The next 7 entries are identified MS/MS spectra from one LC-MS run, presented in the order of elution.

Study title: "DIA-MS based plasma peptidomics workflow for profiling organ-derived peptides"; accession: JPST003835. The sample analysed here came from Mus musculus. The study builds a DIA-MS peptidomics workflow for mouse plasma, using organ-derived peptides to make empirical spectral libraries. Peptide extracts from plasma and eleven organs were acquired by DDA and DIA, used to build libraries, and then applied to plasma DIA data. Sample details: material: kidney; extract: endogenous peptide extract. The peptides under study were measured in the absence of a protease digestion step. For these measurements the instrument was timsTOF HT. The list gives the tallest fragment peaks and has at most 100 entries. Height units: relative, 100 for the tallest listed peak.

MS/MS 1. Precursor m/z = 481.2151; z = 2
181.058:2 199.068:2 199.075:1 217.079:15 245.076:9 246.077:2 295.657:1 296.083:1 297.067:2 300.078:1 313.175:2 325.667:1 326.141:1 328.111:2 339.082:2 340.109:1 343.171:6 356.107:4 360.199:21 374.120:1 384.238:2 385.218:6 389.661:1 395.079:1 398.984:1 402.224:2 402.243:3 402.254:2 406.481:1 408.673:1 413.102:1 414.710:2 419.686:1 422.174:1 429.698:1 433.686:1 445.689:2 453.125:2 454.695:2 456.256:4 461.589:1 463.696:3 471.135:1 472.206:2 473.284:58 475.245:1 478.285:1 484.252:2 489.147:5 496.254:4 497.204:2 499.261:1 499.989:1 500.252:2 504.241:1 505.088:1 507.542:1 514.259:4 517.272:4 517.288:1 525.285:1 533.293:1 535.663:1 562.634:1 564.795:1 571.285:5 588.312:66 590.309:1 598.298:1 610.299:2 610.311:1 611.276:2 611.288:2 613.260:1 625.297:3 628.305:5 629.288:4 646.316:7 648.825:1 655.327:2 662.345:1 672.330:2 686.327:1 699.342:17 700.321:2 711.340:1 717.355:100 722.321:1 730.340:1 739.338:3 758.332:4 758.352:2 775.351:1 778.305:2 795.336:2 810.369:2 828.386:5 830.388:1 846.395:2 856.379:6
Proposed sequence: DEEDIRNA (secure, 99%)
Share of listed intensity explained: 71%
Backbone bonds with an ion: 6 of 7
Matched peaks: 717.355 -> y6; 588.312 -> y5; 473.284 -> y4; 360.199 -> y3; 699.342 -> y6-H2O; 217.079 -> a2; 245.076 -> b2; 343.171 -> y3-NH3; 385.218 -> internal DIR; 828.386 -> y7-H2O; 489.147 -> b4; 571.285 -> y5-NH3; 356.107 -> b3-H2O; 514.259 -> internal EDIR; 456.256 -> y4-NH3; 758.332 -> b6; 700.321 -> y6-NH3; 846.395 -> y7; 384.238 -> internal IRN; 472.206 -> precursor-H2O^2+; 471.135 -> b4-H2O; 499.261 -> internal DIRN; 374.120 -> b3; 730.340 -> a6

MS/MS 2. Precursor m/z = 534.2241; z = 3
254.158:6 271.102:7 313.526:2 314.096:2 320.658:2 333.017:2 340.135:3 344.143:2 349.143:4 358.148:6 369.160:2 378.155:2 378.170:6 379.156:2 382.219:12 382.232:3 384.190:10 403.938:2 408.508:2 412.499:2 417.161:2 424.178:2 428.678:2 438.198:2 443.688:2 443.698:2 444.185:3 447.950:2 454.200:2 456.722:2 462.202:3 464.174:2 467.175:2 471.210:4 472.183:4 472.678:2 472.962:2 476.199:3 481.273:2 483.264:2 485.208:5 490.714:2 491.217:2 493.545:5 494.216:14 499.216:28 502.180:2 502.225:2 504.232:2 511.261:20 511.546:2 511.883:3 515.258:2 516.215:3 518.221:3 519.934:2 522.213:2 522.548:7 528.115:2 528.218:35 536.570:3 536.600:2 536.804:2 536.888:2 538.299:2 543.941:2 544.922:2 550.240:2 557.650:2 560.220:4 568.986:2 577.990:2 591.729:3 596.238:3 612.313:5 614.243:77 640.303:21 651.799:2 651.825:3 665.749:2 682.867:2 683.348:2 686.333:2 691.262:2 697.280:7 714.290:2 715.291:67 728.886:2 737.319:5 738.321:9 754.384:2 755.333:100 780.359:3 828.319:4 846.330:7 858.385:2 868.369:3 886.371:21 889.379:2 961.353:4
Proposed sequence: RPQEEDMTDDLDH (secure, 99%)
Share of listed intensity explained: 76%
Backbone bonds with an ion: 10 of 12
Matched peaks: 755.333 -> b6; 614.243 -> y5; 715.291 -> y6; 528.218 -> precursor-H2O^3+; 499.216 -> y4; 886.371 -> b7; 640.303 -> b5; 511.261 -> b4; 494.216 -> b8^2+; 382.219 -> b3; 384.190 -> y3; 697.280 -> y6-H2O; 271.102 -> y2; 846.330 -> y7; 254.158 -> b2; 378.170 -> b6^2+; 358.148 -> y6^2+; 612.313 -> a5; 485.208 -> b8-H2O^2+; 737.319 -> b6-H2O; 472.183 -> y8-H2O^2+; 349.143 -> y6-H2O^2+; 961.353 -> y8; 828.319 -> y7-H2O; 596.238 -> y5-H2O; 868.369 -> b7-H2O; 369.160 -> b6-H2O^2+; 443.688 -> b7^2+; 502.180 -> internal QEED; 483.264 -> a4; 714.290 -> b12-H2O^2+; 344.143 -> internal DDL; 665.749 -> y11-NH3^2+; 320.658 -> b5^2+

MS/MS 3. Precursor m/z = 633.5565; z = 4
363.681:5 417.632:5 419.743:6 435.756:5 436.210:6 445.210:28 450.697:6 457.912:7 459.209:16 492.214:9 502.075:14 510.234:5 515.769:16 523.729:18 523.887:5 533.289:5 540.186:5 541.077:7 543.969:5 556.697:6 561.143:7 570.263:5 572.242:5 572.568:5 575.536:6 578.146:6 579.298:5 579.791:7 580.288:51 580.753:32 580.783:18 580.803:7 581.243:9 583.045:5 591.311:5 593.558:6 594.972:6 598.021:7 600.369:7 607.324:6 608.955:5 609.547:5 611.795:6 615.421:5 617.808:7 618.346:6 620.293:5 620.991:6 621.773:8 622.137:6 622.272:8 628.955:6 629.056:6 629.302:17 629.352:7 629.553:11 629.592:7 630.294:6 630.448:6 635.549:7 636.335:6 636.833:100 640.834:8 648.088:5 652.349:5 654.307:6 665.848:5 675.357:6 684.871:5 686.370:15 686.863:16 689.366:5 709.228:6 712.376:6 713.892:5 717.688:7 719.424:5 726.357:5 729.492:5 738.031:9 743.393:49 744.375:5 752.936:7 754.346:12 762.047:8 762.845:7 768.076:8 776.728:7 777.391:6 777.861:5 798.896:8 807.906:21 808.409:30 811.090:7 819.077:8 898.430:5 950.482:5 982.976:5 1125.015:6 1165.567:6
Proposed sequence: SSEHKNAYENVLEEEGRVRSTP (probable, 90%)
Share of listed intensity explained: 46%
Backbone bonds with an ion: 7 of 21
Matched peaks: 636.833 -> y11^2+; 580.288 -> y10^2+; 743.393 -> y13^2+; 580.753 -> b10^2+; 808.409 -> y14^2+ iso1; 807.906 -> y14^2+; 523.729 -> b9^2+; 629.302 -> precursor-NH3^4+; 515.769 -> y9^2+; 459.209 -> b8^2+; 686.370 -> y12^2+; 754.346 -> b7; 629.553 -> precursor-NH3^4+ iso1; 622.272 -> b11-NH3^2+ iso1; 621.773 -> b11-NH3^2+; 798.896 -> y14-H2O^2+; 457.912 -> y12^3+; 629.056 -> precursor-H2O^4+; 450.697 -> b8-NH3^2+; 630.294 -> b11^2+; 726.357 -> a7; 572.242 -> b10-NH3^2+

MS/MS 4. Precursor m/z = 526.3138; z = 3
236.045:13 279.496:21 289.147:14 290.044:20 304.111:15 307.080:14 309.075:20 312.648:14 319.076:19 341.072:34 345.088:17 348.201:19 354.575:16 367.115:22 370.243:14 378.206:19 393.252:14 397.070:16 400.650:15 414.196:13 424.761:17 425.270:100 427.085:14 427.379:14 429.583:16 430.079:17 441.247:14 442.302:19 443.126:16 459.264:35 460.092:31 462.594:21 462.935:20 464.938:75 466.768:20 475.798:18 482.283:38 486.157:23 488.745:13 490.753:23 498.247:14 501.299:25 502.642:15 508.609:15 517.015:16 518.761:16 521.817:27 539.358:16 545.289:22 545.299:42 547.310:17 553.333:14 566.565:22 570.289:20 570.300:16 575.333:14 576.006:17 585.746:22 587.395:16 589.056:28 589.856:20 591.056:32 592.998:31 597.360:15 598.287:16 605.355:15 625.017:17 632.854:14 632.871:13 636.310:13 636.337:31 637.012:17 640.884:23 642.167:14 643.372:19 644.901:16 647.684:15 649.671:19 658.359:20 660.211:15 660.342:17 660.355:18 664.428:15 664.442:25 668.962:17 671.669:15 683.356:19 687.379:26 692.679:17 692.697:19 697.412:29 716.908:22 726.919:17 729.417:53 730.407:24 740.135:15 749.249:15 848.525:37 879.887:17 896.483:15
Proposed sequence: ALKSTLDPSLKIYK (probable, 90%)
Share of listed intensity explained: 15%
Backbone bonds with an ion: 6 of 13
Matched peaks: 464.938 -> y12^3+; 729.417 -> b7; 482.283 -> y8^2+; 848.525 -> y7; 501.299 -> b5; 664.442 -> y5; 424.761 -> y7^2+; 597.360 -> b6-NH3; 896.483 -> b9-NH3; 632.854 -> y11^2+

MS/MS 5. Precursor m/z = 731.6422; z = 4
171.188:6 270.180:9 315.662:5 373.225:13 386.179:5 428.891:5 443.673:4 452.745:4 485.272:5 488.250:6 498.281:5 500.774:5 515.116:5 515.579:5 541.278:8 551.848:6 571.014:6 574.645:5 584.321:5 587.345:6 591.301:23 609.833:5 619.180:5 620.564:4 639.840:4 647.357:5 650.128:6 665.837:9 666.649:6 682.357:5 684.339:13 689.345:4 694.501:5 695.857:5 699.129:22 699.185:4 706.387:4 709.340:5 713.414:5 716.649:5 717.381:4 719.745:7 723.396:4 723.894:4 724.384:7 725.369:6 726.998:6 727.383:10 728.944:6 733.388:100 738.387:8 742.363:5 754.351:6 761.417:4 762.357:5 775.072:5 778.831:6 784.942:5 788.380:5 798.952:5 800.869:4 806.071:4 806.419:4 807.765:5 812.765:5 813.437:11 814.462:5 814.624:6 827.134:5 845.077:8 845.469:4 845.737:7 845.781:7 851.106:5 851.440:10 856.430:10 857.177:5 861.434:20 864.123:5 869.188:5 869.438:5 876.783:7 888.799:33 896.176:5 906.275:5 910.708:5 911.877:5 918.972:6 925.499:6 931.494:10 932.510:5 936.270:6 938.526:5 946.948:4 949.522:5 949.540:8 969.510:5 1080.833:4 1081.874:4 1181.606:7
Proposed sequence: MKIDIHTHILPKEWPDLEKRFGYG (secure, 99%)
Share of listed intensity explained: 26%
Backbone bonds with an ion: 12 of 23
Matched peaks: 888.799 -> y22^3+; 591.301 -> y10^2+; 861.434 -> y14^2+; 373.225 -> b3; 684.339 -> y11^2+; 851.440 -> y21^3+ iso1; 931.494 -> y23^3+; 856.430 -> y7; 727.383 -> y6; 738.387 -> b6; 541.278 -> internal PKEW; 1181.606 -> y10; 488.250 -> b4; 851.106 -> y21^3+; 775.072 -> y19^3+; 969.510 -> y8; 812.765 -> y20^3+

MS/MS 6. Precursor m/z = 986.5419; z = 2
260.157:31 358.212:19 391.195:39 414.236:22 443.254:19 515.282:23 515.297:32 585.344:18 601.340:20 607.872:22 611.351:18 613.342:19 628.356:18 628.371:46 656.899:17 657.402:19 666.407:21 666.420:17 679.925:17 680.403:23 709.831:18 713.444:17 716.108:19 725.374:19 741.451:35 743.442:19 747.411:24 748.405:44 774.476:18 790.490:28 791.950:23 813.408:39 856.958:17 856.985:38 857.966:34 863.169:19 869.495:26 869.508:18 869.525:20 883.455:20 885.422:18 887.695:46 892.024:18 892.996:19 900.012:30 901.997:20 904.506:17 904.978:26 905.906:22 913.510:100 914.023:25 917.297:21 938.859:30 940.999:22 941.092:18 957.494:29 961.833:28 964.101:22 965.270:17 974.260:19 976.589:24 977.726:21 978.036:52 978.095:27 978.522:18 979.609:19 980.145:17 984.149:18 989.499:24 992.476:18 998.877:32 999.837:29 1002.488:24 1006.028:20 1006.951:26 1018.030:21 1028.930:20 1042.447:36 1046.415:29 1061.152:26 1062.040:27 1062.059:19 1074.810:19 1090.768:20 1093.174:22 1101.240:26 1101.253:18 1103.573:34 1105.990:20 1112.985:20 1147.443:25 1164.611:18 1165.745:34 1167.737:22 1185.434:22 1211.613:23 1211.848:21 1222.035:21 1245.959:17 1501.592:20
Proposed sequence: AVKDTILQENLKDIMLQ (secure, 99%)
Share of listed intensity explained: 22%
Backbone bonds with an ion: 9 of 16
Matched peaks: 913.510 -> b16^2+; 978.036 -> precursor-NH3^2+; 628.371 -> b6; 391.195 -> y3; 741.451 -> b7; 1103.573 -> y9; 260.157 -> y2; 957.494 -> y8-NH3; 904.978 -> b16-NH3^2+; 747.411 -> y6; 515.282 -> b5; 414.236 -> b4; 613.342 -> b11^2+; 869.508 -> b8; 611.351 -> b6-NH3; 904.506 -> b16-H2O^2+; 856.958 -> b15^2+

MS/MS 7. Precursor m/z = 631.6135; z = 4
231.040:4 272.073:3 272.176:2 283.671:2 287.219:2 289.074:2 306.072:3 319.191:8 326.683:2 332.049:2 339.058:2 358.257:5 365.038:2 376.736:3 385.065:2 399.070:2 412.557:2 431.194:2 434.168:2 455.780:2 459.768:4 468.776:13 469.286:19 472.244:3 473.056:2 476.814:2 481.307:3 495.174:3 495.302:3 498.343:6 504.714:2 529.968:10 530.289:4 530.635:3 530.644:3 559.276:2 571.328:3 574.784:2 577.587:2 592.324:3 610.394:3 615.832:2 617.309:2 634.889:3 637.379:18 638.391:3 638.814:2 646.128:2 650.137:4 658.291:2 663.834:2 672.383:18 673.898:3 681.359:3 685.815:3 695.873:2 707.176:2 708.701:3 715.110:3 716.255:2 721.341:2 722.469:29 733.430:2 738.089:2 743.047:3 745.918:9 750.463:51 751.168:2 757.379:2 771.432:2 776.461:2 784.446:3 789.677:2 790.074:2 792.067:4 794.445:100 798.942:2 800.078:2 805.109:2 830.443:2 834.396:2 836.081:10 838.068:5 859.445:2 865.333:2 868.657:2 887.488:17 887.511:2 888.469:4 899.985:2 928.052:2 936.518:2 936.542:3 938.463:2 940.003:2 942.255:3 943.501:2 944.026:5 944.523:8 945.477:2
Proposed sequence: ARLQPALWPFPRSVQMFPRLL (secure, 99%)
Share of listed intensity explained: 63%
Backbone bonds with an ion: 10 of 20
Matched peaks: 794.445 -> y13^2+; 750.463 -> b7; 722.469 -> a7; 469.286 -> b4; 637.379 -> b6; 672.383 -> y11^2+; 887.488 -> y14^2+; 468.776 -> b8^2+; 529.968 -> y13^3+; 745.918 -> y12^2+; 944.523 -> y15^2+ iso1; 319.191 -> b6^2+; 498.343 -> y4; 944.026 -> y15^2+; 459.768 -> b8-H2O^2+; 936.542 -> b8; 481.307 -> y4-NH3; 495.302 -> internal RLQP; 283.671 -> b5^2+; 776.461 -> y6; 940.003 -> b16^2+; 733.430 -> b7-NH3